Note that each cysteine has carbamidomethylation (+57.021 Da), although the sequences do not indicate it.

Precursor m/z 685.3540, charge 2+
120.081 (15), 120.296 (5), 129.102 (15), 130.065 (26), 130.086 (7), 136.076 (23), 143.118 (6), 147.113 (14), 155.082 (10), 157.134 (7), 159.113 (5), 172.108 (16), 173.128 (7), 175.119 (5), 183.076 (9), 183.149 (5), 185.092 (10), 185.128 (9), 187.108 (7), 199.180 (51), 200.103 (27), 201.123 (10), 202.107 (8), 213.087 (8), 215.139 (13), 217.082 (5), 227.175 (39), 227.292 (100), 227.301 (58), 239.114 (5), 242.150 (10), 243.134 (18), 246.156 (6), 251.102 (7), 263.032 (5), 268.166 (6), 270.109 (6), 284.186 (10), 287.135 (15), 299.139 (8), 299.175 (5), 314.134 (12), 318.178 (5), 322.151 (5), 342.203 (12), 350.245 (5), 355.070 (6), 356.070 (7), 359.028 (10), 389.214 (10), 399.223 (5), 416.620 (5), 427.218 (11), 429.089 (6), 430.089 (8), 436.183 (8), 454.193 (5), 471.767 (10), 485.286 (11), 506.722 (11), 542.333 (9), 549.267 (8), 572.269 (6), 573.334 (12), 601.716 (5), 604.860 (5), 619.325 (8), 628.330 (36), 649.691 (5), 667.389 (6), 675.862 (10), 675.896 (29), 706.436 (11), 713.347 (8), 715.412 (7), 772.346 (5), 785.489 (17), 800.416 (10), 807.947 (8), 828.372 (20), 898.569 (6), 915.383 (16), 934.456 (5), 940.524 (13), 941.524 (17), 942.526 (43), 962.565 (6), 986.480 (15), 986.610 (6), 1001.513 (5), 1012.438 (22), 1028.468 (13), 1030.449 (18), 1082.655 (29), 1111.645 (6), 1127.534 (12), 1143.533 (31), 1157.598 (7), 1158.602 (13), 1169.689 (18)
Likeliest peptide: LIIW(ox)DSYTTNK
Estimated probability: 90%
Other contenders: none
Explained intensity: 21%
Bonds covered: 5 of 10
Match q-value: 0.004
Order not shown by the fragments: S6-N10
What each peak is: y1 at 147.11, y6 at 713.35, y7 at 828.37, y8 at 1030.45, y9 at 1143.53, y9++ at 572.27, b2 at 227.18, b4 at 542.33, y1-H2O at 129.10, y1-NH3 at 130.09, y8-H2O at 1012.44, y8-H2O++ at 506.72, a2 at 199.18, imm. Y at 136.08

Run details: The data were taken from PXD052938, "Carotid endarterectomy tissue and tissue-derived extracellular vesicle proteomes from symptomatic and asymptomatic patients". The material is from Homo sapiens. The digestion used trypsin. The instrument was Orbitrap Exploris 480, and the fragmentation method was HCD.